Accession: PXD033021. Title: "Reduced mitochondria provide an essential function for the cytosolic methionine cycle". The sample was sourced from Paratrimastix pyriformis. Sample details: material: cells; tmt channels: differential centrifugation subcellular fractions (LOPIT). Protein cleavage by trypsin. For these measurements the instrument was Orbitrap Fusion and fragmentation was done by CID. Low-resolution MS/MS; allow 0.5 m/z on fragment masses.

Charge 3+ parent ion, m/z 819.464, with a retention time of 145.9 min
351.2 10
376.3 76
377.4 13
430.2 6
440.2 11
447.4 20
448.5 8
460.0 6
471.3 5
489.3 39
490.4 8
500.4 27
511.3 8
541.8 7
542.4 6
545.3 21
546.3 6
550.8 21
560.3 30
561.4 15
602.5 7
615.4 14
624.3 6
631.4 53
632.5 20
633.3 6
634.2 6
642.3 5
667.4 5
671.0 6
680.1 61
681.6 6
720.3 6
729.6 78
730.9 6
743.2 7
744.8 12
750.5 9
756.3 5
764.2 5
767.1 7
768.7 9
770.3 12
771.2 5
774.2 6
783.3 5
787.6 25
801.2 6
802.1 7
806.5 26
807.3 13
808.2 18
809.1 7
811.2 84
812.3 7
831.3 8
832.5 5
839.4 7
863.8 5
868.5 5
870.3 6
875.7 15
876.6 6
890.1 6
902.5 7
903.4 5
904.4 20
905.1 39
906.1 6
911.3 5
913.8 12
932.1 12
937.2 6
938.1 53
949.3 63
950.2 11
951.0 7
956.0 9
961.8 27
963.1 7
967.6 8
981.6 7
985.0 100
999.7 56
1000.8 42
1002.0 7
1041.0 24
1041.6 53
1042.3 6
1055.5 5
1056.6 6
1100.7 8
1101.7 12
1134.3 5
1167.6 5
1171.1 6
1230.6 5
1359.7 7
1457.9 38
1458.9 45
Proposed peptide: (tmt)-SLDPPM(ox)TLEEVPASIAALK(tmt) [0.99]
Modifications: a TMT 6/10/11-plex tag on the N-terminus, oxidation on M6 and a TMT 6/10/11-plex tag on K19 | Theoretical neutral mass: 2455.3650 Da | Explained intensity: 49% | Bond coverage: 11 of 18 | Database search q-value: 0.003 | Organism: Paratrimastix pyriformis | Neutral mass: 2455.370 Da | Peptide ends: one end was not made by the enzyme
Annotated peaks:
m/z 376.3: y1
m/z 377.4: y1 M+1
m/z 430.2: b2
m/z 471.3: y2-H2O
m/z 489.3: y2
m/z 490.4: y2 M+1
m/z 500.4: y8++
m/z 545.3: b3
m/z 546.3: b3 M+1
m/z 550.8: b8++
m/z 560.3: y3
m/z 615.4: b9++
m/z 624.3: b4-H2O
m/z 631.4: y4
m/z 632.5: y4 M+1
m/z 642.3: b4
m/z 680.1: b10++
m/z 729.6: b11++
m/z 868.5: b6-H2O
m/z 904.4: b15-H2O++
m/z 913.8: b15++
m/z 949.3: b16++
m/z 981.6: y8-H2O
m/z 985.0: b17++
m/z 999.7: y8
m/z 1000.8: y8 M+1
m/z 1041.0: b18++
m/z 1100.7: b8